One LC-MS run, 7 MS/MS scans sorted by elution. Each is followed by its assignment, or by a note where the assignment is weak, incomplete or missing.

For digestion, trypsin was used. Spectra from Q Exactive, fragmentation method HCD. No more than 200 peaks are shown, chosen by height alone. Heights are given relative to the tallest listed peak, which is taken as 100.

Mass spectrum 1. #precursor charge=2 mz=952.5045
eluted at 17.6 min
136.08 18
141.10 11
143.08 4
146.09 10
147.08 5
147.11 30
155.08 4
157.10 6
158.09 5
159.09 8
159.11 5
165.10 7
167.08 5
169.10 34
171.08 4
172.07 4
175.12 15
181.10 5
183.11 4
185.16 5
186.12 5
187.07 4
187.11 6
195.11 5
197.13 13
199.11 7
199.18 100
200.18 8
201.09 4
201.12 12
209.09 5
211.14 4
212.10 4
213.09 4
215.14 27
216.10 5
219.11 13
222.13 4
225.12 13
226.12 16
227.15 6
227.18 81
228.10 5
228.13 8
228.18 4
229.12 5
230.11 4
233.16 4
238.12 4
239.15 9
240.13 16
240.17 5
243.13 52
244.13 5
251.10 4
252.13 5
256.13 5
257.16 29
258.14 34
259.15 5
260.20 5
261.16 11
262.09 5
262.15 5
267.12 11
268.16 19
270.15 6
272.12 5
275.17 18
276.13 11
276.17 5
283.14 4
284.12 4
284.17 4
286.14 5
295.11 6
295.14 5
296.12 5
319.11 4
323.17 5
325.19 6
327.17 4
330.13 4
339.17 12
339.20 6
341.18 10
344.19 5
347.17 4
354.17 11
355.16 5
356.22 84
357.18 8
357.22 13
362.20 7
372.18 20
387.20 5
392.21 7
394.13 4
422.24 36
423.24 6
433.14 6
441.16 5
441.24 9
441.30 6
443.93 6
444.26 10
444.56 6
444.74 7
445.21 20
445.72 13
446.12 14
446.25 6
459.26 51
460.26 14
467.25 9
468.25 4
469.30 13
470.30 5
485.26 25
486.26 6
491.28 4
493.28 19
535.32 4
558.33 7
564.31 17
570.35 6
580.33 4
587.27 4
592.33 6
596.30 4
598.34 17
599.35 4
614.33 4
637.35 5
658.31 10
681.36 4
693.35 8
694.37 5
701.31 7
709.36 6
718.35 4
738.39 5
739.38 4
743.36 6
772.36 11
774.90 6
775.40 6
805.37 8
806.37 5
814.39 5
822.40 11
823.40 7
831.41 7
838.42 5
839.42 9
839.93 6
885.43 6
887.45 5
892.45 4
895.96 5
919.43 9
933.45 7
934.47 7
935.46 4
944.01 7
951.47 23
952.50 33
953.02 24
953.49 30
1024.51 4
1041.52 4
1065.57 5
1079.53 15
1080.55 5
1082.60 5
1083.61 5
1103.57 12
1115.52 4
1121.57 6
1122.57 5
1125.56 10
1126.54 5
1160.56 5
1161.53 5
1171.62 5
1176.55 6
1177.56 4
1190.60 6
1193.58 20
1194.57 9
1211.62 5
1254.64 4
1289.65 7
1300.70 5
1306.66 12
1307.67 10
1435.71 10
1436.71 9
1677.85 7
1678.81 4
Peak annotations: no ion series assigned
Ranking: unidentified
Measured neutral mass: 1902.994 Da

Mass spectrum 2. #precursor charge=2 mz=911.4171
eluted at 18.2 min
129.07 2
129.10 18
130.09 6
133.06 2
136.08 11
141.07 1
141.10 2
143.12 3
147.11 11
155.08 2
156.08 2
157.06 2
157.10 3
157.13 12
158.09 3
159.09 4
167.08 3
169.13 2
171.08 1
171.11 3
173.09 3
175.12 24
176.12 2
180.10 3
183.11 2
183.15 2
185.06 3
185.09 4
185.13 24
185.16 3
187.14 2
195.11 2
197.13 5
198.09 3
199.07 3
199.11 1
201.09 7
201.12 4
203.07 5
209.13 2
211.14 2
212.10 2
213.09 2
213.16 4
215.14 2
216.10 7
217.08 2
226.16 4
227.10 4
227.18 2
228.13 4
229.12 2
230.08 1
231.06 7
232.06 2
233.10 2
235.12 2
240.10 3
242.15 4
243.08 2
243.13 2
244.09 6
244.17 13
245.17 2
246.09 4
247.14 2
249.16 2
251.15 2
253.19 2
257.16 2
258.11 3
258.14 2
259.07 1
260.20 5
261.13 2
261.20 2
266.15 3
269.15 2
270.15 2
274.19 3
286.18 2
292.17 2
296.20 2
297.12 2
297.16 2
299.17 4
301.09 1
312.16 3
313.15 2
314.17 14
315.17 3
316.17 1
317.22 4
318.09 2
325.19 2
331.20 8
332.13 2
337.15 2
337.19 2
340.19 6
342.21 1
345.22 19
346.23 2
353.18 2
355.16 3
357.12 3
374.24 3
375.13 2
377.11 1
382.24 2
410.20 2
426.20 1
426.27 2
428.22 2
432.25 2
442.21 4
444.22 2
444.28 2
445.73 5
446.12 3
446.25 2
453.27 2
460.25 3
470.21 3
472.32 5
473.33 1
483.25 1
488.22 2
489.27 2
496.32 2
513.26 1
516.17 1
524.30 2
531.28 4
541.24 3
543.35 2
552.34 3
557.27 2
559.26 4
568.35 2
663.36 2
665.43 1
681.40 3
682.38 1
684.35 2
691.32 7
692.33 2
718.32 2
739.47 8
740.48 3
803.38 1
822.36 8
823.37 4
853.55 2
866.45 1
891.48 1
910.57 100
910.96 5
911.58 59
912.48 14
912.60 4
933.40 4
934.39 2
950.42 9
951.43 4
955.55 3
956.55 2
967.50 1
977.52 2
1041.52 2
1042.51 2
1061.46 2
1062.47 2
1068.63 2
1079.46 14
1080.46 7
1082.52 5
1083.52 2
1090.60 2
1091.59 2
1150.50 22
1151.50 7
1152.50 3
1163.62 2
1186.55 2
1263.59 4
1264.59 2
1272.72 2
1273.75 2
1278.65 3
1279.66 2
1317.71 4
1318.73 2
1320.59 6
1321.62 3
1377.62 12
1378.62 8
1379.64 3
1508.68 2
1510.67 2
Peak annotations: no ion series assigned
Ranking: unknown
Measured neutral mass: 1820.820 Da

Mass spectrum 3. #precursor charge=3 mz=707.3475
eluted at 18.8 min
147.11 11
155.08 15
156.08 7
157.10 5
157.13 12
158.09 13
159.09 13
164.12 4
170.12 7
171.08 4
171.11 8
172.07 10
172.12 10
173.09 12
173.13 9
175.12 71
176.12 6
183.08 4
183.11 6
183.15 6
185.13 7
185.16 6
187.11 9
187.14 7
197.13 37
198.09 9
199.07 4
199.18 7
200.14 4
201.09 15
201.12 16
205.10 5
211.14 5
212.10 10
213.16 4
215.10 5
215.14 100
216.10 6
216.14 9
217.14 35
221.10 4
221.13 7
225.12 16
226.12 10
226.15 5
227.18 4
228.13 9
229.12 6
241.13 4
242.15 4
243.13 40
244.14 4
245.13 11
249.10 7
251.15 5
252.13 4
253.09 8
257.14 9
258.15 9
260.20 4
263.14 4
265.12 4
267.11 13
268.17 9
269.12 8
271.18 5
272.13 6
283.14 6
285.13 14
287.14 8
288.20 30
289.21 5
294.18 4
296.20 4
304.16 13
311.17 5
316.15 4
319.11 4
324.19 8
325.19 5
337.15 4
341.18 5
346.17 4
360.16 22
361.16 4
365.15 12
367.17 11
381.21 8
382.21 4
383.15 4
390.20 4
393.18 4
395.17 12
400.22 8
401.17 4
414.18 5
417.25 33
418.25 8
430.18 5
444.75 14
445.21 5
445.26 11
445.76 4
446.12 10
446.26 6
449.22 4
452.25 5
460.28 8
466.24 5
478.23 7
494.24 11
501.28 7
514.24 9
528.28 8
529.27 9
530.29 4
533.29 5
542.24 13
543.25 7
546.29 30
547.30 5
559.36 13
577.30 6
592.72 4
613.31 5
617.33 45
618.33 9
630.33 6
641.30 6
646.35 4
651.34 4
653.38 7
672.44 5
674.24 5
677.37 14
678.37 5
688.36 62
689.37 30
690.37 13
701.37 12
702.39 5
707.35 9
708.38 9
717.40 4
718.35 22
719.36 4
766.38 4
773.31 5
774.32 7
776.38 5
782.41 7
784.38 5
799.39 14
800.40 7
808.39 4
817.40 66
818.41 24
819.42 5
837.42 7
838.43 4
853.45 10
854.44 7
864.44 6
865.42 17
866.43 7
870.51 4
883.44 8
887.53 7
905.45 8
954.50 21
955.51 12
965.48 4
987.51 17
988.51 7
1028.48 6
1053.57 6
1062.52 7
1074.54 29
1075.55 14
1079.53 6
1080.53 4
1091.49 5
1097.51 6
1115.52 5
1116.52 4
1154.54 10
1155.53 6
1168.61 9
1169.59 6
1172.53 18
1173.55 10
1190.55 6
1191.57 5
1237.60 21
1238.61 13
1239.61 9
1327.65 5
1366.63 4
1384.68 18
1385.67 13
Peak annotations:
215.14  a2
175.12  y1
817.40  y7
688.36  y6
617.33  y5
243.13  b2
417.25  y3
689.37  y6 iso1
1074.54  y10
818.41  y7 iso1
718.35  b7-H2O
1237.60  y11
1172.53  b11-H2O
1384.68  y12
987.51  y9
865.42  b8-H2O
225.12  b2-H2O
201.09  internal AE
285.13  internal HF
1075.55  y10 iso1
799.39  y7-H2O
304.16  y2
1238.61  y11 iso1
1385.67  y12 iso1
158.09  y1-NH3
690.37  y6 iso2
267.11  internal EH
173.09  internal AE-CO
395.17  internal GAEH
228.13  internal VGA
707.35  precursor+++
618.33  y5 iso1
257.14  internal HF-CO
216.14  a2 iso1
258.15  internal SGI
1239.61  y11 iso2
287.14  y2-NH3
171.11  internal GI
400.22  y3-NH3
883.44  b8
418.25  y3 iso1
381.21  b4-H2O
324.19  b3-H2O
866.43  b8-H2O iso1
988.51  y9 iso1
249.10  internal EH-H2O
800.40  y7-H2O iso1
1190.55  b11
272.13  internal AGE[Methyl]
185.16  internal LV-CO
1028.48  b9-H2O
176.12  y1 iso1
819.42  y7 iso2
157.10  internal VG
414.18  internal EHF
452.25  b5-H2O
1115.52  b10-H2O
244.14  b2 iso1
213.16  internal LV
719.36  b7-H2O iso1
1116.52  b10-H2O iso1
183.08  internal AE-H2O
401.17  internal EAGE[Methyl]
Ranking:
- ELVGAEHFYSGIEAGE[Methyl]LER (confidence 0.55)
- something else (confidence 0.45)
Measured neutral mass: 2119.021 Da

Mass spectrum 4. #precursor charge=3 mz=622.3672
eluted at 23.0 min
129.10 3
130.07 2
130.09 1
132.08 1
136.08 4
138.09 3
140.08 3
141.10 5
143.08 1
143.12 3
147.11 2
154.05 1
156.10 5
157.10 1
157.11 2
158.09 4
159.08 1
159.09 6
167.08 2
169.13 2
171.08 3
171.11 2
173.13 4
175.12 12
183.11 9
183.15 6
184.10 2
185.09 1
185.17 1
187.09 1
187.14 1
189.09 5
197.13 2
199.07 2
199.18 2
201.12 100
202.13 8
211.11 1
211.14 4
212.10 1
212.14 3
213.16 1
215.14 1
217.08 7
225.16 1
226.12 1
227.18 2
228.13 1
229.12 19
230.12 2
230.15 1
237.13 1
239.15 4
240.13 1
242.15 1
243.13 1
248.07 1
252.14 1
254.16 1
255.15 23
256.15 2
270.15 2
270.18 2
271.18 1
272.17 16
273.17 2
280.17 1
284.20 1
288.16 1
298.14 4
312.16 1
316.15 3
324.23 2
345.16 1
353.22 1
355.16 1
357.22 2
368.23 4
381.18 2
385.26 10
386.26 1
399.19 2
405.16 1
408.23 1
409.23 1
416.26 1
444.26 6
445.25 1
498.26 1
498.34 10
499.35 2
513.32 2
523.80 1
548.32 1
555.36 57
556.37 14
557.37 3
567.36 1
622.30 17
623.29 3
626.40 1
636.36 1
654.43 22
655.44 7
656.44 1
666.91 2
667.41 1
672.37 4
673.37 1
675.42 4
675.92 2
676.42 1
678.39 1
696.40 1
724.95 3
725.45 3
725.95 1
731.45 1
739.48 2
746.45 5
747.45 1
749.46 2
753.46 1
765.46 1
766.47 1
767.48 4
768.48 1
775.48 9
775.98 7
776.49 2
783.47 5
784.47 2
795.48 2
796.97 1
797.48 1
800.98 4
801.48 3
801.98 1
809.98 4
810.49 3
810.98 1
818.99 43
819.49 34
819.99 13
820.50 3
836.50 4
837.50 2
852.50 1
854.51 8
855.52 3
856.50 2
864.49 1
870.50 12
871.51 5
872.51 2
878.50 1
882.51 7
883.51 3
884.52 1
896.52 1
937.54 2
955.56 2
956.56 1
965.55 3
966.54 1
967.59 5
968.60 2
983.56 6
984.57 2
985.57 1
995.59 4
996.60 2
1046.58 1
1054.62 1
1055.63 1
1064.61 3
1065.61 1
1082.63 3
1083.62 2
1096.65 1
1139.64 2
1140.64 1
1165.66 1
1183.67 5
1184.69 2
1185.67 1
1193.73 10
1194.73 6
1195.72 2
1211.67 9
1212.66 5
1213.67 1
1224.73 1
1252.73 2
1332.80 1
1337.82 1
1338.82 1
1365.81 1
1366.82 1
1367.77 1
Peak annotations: no ion series assigned
Ranking: unidentified
Measured neutral mass: 1864.080 Da

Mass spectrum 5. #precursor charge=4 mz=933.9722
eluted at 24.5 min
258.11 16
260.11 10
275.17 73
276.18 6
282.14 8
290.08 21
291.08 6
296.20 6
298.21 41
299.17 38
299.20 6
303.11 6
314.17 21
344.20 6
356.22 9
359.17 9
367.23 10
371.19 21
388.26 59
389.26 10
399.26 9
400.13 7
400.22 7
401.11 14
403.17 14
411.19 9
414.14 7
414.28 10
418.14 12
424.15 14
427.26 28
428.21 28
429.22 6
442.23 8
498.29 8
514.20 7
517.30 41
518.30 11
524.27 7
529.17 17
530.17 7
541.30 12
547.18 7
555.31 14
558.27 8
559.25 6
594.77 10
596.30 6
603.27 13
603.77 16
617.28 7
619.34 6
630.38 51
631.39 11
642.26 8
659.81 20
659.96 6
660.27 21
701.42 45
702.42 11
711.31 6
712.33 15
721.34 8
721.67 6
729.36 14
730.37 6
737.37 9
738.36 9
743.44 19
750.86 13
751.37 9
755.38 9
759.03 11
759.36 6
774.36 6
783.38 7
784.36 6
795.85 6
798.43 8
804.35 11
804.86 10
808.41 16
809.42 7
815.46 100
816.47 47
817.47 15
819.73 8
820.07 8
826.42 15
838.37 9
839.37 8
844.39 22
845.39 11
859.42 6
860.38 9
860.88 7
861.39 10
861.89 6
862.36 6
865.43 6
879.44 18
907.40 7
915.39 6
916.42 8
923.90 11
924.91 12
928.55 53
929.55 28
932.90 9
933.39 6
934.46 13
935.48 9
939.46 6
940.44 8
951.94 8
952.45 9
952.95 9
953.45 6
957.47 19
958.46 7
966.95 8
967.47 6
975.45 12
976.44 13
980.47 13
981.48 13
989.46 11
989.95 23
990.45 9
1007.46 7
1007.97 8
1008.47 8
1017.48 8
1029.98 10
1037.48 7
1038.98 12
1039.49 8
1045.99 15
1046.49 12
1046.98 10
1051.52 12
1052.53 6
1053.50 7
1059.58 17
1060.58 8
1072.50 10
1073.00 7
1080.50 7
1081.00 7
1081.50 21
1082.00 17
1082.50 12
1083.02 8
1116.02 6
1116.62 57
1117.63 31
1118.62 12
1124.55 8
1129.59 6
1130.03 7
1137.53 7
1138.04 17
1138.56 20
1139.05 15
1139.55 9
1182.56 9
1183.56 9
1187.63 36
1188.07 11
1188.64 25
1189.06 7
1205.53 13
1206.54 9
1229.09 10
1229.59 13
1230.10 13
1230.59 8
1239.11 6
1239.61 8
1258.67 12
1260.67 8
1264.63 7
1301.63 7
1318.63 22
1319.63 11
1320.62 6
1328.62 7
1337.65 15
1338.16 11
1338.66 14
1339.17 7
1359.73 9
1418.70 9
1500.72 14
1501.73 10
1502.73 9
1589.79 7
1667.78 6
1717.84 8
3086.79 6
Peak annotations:
815.46  y8
275.17  y3
388.26  y4
1116.62  y11
928.55  y9
630.38  y6
816.47  y8 iso1
701.42  y7
298.21  b3
517.30  y5
299.17  internal INA
1187.63  y12
1117.63  y11 iso1
427.26  b4
929.55  y9 iso1
428.21  internal NALE
1188.64  y12 iso1
844.39  b7
290.08  internal C[Propionamide]D
1081.50  b19++
371.19  internal IEQ
314.17  internal ALE
957.47  b8
1138.04  b20++
1082.00  b19++ iso1
1059.58  y10
258.11  internal EQ
817.47  y8 iso2
712.33  b6-NH3
1337.65  b25++
1045.99  b18++
403.17  internal C[Propionamide]DI
729.36  b6
555.31  b5
1338.66  b25++ iso2
1230.10  b22-H2O++ iso2
1229.59  b22-H2O++ iso1
1046.49  b18++ iso1
1258.67  y13
418.14  internal QC[Propionamide]D
631.39  y6 iso1
759.03  b20+++
702.42  y7 iso1
518.30  y5 iso1
1338.16  b25++ iso1
389.26  y4 iso1
1229.09  b22-H2O++
260.11  internal AGM
1072.50  b19-H2O++
356.22  internal LIE
359.17  internal MIN
1359.73  y14
399.26  a4
1060.58  y10 iso1
798.43  y8-NH3
940.44  b8-NH3
721.34  b19+++
1230.59  b22-H2O++ iso3
966.95  b16++
1073.00  b19-H2O++ iso1
1589.79  y30++
958.46  b8 iso1
1328.62  b25-H2O++
1339.17  b25++ iso3
547.18  internal EQC[Propionamide]D
1037.48  b18-NH3++
1264.63  b23-H2O++
303.11  internal QC[Propionamide]
344.20  internal PVF
759.36  b20+++ iso1
711.31  internal PVFHDD
276.18  y3 iso1
939.46  b8-H2O
1667.78  b14
721.67  b19+++ iso1
429.22  internal NALE iso1
291.08  internal C[Propionamide]D iso1
Ranking:
- ALIEQC[Propionamide]DIPVFHDDQHGTAIVTAAGMINALEIAGK (confidence 0.90)
PTMs: propionamide on C6; Precursor mass error: -1.5 ppm; Matched intensity: 55%; Measured neutral mass: 3731.860 Da

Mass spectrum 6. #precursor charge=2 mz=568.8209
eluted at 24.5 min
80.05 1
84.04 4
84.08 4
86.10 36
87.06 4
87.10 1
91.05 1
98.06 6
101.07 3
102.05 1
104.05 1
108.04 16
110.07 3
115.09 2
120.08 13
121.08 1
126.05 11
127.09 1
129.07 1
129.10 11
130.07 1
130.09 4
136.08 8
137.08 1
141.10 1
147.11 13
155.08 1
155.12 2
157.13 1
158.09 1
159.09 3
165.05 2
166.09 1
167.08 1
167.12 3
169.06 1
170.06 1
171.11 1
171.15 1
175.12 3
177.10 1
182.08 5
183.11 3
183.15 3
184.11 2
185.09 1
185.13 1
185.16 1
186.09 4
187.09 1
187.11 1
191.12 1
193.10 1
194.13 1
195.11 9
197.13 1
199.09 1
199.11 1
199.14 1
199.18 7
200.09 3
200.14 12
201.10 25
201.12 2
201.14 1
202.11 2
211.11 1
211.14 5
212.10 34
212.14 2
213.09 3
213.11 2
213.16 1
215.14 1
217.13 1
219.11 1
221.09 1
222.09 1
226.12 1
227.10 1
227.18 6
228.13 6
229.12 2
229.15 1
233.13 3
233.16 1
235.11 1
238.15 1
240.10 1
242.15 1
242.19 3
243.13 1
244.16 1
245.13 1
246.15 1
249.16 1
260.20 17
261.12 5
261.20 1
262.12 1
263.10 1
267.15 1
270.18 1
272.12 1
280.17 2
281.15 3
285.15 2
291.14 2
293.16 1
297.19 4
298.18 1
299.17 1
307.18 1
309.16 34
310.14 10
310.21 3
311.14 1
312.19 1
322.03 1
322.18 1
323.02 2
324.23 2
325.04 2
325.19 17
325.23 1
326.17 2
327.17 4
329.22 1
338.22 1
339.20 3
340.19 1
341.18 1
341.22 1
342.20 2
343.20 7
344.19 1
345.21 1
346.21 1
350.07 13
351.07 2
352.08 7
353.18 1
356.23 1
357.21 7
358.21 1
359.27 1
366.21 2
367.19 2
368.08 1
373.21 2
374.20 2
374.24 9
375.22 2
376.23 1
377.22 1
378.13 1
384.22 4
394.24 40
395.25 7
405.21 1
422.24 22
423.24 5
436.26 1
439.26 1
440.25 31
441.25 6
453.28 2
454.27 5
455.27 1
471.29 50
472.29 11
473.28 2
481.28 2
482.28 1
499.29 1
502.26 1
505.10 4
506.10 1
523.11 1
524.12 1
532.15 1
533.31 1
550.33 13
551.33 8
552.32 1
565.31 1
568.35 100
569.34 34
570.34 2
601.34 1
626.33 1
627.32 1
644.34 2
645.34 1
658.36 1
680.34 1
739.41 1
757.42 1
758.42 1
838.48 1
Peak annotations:
86.10  immonium L/I
200.14  a2
136.08  immonium Y
228.13  b2
182.08  y1
84.04  immonium Q-NH3
384.22  b4
101.07  a1
281.15  y2
481.28  b5
644.34  b6
453.28  a5
366.21  b4-H2O
285.15  b3
367.19  b4-NH3
87.10  immonium L/I iso1
757.42  b7
211.11  b2-NH3
626.33  b6-H2O
201.14  a2 iso1
356.23  a4
627.32  b6-NH3
758.42  b7 iso1
645.34  b6 iso1
137.08  immonium Y iso1
739.41  b7-H2O
838.48  b8-H2O
267.15  b3-H2O
Ranking:
- QVGVPYIVVY (confidence 0.75)
- something else (confidence 0.25)
Measured neutral mass: 1135.627 Da

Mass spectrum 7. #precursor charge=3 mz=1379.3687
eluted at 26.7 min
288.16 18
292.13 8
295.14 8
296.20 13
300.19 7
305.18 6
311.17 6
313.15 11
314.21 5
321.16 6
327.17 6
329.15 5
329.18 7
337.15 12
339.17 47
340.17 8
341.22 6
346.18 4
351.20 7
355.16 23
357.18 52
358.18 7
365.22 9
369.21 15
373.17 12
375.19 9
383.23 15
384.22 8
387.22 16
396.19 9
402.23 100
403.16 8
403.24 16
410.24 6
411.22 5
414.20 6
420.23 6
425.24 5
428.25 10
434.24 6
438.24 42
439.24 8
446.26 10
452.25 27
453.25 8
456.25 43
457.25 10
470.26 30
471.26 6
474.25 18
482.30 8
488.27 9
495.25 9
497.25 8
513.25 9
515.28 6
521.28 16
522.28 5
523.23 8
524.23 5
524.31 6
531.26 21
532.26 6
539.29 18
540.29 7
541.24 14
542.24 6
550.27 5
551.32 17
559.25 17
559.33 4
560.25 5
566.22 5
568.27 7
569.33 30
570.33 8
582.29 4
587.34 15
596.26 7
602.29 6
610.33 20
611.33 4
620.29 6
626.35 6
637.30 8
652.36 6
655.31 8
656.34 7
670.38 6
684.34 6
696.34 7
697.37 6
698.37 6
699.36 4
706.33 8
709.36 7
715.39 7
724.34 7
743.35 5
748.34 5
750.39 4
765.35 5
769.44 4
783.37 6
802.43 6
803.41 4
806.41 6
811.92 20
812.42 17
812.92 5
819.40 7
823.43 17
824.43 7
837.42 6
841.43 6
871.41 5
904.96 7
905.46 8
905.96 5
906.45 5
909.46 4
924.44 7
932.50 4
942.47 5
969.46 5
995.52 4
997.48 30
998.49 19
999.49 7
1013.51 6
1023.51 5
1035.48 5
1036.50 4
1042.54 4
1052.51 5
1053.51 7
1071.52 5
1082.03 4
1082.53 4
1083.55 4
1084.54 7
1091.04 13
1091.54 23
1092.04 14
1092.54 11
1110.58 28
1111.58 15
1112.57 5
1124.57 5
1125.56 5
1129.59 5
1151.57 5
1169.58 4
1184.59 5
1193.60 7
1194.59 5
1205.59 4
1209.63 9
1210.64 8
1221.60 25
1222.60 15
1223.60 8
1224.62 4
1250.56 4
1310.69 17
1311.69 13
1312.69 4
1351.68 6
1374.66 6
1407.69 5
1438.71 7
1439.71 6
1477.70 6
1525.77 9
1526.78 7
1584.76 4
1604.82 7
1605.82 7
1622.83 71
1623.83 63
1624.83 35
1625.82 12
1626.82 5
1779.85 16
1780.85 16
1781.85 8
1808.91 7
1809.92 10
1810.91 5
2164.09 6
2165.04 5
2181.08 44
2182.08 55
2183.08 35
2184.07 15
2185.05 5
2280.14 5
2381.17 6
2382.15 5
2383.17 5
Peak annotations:
402.23  y4
1622.83  y15
1623.83  y15 iso1
2182.08  y20 iso1
357.18  b4-H2O
2181.08  y20
456.25  b5-H2O
1624.83  y15 iso2
2183.08  y20 iso2
569.33  b6-H2O
997.48  y9
1110.58  y10
1091.54  y20++ iso1
610.33  y6
811.92  y15++
998.49  y9 iso1
288.16  b3
539.29  y5
474.25  b5
1310.69  y12
823.43  y8
559.25  internal PSSTW
812.42  y15++ iso1
403.24  y4 iso1
387.22  internal SSVL
521.28  y5-H2O
2184.07  y20 iso3
1111.58  y10 iso1
587.34  b6
1092.04  y20++ iso2
296.20  internal LVT-H2O
1091.04  y20++
1311.69  y12 iso1
373.17  internal PSST
1625.82  y15 iso3
1092.54  y20++ iso3
313.15  internal PSQ
457.25  b5-H2O iso1
1809.92  y16 iso1
428.25  internal SVLQ
446.26  a5
1209.63  y11
1525.77  y14
375.19  b4
570.33  b6-H2O iso1
292.13  internal SGF
295.14  internal PSQ-H2O
905.46  y16++ iso1
384.22  y4-H2O
1210.64  y11 iso1
300.19  internal SVL
999.49  y9 iso2
1604.82  y15-H2O
329.18  internal LQS
1605.82  y15-H2O iso1
358.18  b4-H2O iso1
904.96  y16++
1808.91  y16
715.39  b7
824.43  y8 iso1
1438.71  b14-H2O
1526.78  y14 iso1
341.22  internal VLQ
414.20  internal PSQT
1351.68  b13-H2O
806.41  y8-NH3
305.18  y3
2164.09  y20-NH3
841.43  b9-H2O
626.35  internal PSQTVI
1439.71  b14-H2O iso1
311.17  internal LQS-H2O
2381.17  y22
802.43  b8
2382.15  y22 iso1
2383.17  y22 iso2
812.92  y15++ iso2
2280.14  y21
314.21  internal LVT
905.96  y16++ iso2
1151.57  b11-H2O
522.28  y5-H2O iso1
560.25  internal PSSTW iso1
1169.58  b11
1082.53  y20-H2O++ iso1
611.33  y6 iso1
803.41  y15-NH3++
1312.69  y12 iso2
1082.03  y20-H2O++
Ranking:
- TVSSVLQSGFYSLSSLVTVPSSTWPSQTVIC[Propionamide]NVAHPASK (confidence 0.90)
PTMs: propionamide on C31; Precursor mass error: -2.3 ppm; Matched intensity: 59%; Measured neutral mass: 4135.084 Da